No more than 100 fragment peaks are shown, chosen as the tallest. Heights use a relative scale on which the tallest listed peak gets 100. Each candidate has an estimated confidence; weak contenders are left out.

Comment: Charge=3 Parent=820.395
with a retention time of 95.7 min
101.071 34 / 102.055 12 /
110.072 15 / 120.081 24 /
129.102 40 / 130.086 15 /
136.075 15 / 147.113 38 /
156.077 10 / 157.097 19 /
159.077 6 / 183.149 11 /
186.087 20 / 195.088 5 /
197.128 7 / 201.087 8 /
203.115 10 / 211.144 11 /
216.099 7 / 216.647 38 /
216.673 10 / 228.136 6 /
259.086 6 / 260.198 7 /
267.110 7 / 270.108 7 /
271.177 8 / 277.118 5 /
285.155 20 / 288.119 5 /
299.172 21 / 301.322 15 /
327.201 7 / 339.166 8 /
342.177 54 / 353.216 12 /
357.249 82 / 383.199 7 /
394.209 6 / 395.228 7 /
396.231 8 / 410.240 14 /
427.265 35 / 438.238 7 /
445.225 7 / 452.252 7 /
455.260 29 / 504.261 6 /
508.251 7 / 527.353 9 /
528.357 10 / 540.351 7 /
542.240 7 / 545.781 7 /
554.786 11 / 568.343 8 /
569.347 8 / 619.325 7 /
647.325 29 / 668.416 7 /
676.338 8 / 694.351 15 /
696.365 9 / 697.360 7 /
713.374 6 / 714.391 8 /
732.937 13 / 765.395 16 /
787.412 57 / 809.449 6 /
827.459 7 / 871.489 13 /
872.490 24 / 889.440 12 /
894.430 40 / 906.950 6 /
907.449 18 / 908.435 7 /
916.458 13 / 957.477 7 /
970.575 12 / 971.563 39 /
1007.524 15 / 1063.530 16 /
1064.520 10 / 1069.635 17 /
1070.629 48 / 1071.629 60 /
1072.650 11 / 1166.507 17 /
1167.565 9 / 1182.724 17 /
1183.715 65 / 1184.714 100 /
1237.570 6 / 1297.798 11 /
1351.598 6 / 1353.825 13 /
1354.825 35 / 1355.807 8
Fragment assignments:
147.113 y_1 +K
619.325 y_5
787.412 y_7 +PA
394.209 y_7^2
916.458 y_8 +E
1063.530 y_9 +F
1237.570 y_11 +AC
267.110 b_2 +HE
508.251 b_4 +QL
694.351 b_6 +SV
765.395 b_7 +A
383.199 b_7^2
894.430 b_8 +E
1007.524 b_9 +I
504.261 b_9^2
554.786 b_10^2 +T
647.325 b_12^2 +NA
129.102 y_1-H2O
130.086 y_1-NH3
676.338 b_6-H2O
339.166 b_6-NH3^2
545.781 b_10-H2O^2
542.240 int PANQM
101.071 imm. Q
102.055 imm. E
110.072 imm. H
120.081 imm. F
Proposed peptide: HEQLSVAEITNACFEPANQMVK
Probability: 99%
Mods: none; Formula: C105H167N29O35S2; Theoretical neutral mass: 2458.1621 Da; Cleavages seen: 14 of 21; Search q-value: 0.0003; Observed mass: 2458.163 Da

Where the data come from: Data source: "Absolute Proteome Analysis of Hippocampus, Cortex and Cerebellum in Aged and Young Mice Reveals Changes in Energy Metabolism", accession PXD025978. Sampled organism(s): Mus musculus. Conditions of this sample: strain: C57BL/10J; extract: SDS lysate, MED FASP LysC and trypsin digest. Protein cleavage by trypsin. Instrument: Q Exactive HF (fragmentation by HCD).